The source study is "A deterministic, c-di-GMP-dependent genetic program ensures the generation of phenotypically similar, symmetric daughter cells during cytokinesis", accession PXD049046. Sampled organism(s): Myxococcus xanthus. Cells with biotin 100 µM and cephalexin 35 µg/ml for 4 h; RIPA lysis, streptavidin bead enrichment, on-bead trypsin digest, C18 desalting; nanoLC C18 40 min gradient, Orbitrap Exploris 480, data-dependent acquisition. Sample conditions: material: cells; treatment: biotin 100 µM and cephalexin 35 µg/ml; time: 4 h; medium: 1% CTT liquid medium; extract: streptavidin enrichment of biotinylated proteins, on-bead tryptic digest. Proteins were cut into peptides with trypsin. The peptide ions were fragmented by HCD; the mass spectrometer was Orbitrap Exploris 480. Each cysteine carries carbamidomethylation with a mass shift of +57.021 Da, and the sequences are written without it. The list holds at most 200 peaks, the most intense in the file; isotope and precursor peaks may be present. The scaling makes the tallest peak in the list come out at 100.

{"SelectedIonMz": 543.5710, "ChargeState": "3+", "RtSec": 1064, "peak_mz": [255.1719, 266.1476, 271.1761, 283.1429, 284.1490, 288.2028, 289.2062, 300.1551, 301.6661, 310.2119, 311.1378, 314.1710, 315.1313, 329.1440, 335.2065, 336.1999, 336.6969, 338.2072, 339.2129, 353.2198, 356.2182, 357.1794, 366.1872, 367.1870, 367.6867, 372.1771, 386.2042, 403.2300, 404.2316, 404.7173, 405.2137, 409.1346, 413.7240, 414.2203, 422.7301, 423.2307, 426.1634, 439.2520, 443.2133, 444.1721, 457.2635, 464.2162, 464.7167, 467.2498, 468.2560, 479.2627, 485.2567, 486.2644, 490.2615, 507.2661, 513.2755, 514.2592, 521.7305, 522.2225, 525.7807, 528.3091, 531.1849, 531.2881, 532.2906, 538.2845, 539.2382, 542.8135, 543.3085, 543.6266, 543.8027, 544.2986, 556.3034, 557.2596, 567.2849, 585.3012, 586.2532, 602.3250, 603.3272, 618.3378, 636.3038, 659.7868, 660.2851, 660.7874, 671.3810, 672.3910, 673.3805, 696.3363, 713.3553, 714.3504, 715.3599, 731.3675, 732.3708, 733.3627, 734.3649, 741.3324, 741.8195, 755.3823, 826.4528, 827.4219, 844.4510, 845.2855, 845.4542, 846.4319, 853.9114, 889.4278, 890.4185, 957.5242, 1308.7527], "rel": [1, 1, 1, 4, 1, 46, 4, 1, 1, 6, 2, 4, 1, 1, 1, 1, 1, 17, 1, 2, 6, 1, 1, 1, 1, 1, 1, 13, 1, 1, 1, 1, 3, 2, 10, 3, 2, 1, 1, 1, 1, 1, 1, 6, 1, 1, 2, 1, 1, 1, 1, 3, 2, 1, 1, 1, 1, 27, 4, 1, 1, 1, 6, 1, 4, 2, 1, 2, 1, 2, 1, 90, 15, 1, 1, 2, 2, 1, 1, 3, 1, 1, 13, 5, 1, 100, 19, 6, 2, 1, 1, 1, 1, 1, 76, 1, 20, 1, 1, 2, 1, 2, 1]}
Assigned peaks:
  490.2615 y4
  755.3823 y6 +HQ
  464.2162 y8^2 +GD
  521.7305 y9^2 +D
  586.2532 y10^2 +E
  659.7868 y11^2 +F
  311.1378 b2 +FY
  283.1429 a2
  284.1490 a2 M+1
  464.7167 y8^2 M+1
  660.2851 y11^2 M+1
  660.7874 y11^2 M+2
Candidate sequences:
1. FYFEDGDHQDTVR 90%
Modified residues: none
Molecular formula: C72H97N19O25
Calculated mass: 1627.6903 Da
Species: Myxococcus xanthus
Precursor neutral mass: 1627.691 Da
Residues whose order the peaks leave open: F1-Y2, G6-D7, H8-Q9, D10-R13
Probably mixed in: ELLEAQDIR [z=2] - y2 288.2028, b3 356.2182, y3 403.2300, b4 485.2567, y4 531.2881, y5 602.3250, y6 731.3675, y7 844.4510